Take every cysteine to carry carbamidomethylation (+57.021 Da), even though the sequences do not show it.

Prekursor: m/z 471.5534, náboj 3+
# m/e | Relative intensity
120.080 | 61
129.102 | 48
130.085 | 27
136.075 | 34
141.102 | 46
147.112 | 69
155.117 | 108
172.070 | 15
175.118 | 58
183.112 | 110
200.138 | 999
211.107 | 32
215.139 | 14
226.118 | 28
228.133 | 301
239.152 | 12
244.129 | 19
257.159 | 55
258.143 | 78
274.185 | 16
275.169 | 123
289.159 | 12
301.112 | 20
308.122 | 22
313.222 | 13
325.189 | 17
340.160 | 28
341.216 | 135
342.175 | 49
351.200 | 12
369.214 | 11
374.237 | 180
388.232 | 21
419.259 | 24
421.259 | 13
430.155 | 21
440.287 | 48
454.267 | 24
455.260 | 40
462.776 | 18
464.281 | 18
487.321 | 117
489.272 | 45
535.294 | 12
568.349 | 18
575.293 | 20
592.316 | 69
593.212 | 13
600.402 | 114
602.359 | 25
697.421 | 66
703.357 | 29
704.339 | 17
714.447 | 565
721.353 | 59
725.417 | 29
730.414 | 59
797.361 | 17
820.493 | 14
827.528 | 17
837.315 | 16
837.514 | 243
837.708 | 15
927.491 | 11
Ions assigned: 120.080 (imm(F)), 136.075 (imm(Y)), 172.070 (b2), 175.118 (y1), 257.159 (y2-NH3), 274.185 (y2), 301.112 (b3), 421.259 (y3), 430.155 (b4), 535.294 (y4), 575.293 (y5-NH3), 592.316 (y5), 593.212 (b5), 703.357 (y6-H2O), 704.339 (y6-NH3), 721.353 (y6)
Peptide: NGEEYVEGNFVR (highly likely)
PTMs: none | Formula: C61H89N17O22 | Calculated mass: 1411.6368 Da | Matched intensity: 11% | Backbone bonds with an ion: 10 of 11 | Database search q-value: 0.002 | Precursor neutral mass: 1411.638 Da | Stretches of unproven order: N1-G2

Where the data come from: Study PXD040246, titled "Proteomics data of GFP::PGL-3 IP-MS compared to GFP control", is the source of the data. The sample was obtained from Caenorhabditis elegans. Experimental condition: material: embryos; treatment: heat stress (26 °C); extract: GFP-Trap immunoprecipitation. Proteins were cut into peptides with trypsin. MS2 spectra: HCD, acquired on Orbitrap Exploris 480.